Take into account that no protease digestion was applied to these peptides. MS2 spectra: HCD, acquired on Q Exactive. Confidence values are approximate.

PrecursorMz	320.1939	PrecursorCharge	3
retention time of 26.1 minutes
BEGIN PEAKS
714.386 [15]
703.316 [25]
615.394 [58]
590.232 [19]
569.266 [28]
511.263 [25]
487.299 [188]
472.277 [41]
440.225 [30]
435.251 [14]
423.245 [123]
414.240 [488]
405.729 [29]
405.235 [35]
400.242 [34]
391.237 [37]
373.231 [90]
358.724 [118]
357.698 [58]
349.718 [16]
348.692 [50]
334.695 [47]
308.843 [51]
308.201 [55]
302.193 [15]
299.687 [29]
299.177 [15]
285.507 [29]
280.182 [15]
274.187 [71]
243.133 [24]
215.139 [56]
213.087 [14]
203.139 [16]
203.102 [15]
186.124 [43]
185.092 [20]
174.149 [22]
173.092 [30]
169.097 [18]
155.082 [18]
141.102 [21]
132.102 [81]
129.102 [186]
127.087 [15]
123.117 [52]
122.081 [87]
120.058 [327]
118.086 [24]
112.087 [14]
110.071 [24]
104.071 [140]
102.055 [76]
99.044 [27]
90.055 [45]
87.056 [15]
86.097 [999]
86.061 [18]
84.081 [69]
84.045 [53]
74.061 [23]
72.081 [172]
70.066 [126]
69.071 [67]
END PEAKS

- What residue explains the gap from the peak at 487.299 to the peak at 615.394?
  The gap comes to 128.095. The residue that fits is lysine (K), residue mass 128.095.

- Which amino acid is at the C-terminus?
  Leucine or isoleucine [L/I].

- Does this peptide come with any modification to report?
  No, none to report.

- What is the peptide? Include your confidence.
  1) IETKGRAAL: 0.99

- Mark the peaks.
  74.061 = Imm-T | 84.045 = Imm-E-H2O | 84.081 = Imm-K-NH3 | 86.097 = Imm-L/I | 102.055 = Imm-E | 112.087 = Imm-R-NH3 | 132.102 = y1 | 186.124 = int(KG) | 203.139 = y2 | 215.139 = a2 | 243.133 = b2 | 299.687 = y6-NH3++ | 308.201 = y6++ | 349.718 = y7-H2O++ | 358.724 = y7++ | 405.235 = b8-H2O++ | 405.729 = b8-NH3++ | 414.240 = b8++ | 423.245 = y8++ | 472.277 = b4 | 487.299 = y5 | 615.394 = y6

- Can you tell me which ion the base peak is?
  For m/z 86.097, the assignment is Imm-L/I: the immonium ion of leucine or isoleucine.